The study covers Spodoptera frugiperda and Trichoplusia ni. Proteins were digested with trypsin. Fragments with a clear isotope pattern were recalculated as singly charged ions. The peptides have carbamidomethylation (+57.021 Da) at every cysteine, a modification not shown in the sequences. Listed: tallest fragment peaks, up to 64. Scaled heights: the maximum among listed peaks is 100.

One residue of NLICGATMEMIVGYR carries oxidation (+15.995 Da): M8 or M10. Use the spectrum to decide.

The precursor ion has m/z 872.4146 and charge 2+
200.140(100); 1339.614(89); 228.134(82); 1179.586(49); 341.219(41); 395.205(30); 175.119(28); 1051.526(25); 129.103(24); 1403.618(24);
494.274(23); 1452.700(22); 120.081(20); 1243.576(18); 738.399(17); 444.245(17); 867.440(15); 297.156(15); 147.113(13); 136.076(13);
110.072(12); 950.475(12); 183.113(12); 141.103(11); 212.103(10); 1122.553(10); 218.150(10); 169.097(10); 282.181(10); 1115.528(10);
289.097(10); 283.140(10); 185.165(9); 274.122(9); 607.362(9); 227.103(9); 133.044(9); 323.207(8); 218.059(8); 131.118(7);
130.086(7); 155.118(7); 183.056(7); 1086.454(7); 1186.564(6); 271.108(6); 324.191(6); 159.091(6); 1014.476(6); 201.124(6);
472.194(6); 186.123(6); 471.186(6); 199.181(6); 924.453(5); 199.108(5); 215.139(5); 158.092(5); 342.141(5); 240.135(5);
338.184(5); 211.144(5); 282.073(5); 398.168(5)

site: M8 | peptide: NLICGATM(ox)EMIVGYR. The site that agrees with y6 at 738.399 and y7 at 867.440 is M8 and not M10.

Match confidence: 0.99
Explained peaks: [(133.044, "immonium C(cam)"), (136.076, "immonium Y"), (158.092, "y1-NH3"), (175.119, "y1"), (200.140, "a2"), (218.059, "internal CG"), (228.134, "b2"), (274.122, "internal IC"), (289.097, "internal CGA"), (323.207, "b3-H2O"), (324.191, "b3-NH3"), (338.184, "y2"), (341.219, "b3"), (395.205, "y3"), (494.274, "y4"), (607.362, "y5"), (738.399, "y6"), (867.440, "y7"), (950.475, "y8-CH4SO"), (1014.476, "y8"), (1051.526, "y9-CH4SO"), (1115.528, "y9"), (1179.586, "y11-CH4SO"), (1186.564, "y10"), (1243.576, "y11"), (1339.614, "y12-CH4SO"), (1403.618, "y12"), (1452.700, "y13-CH4SO")]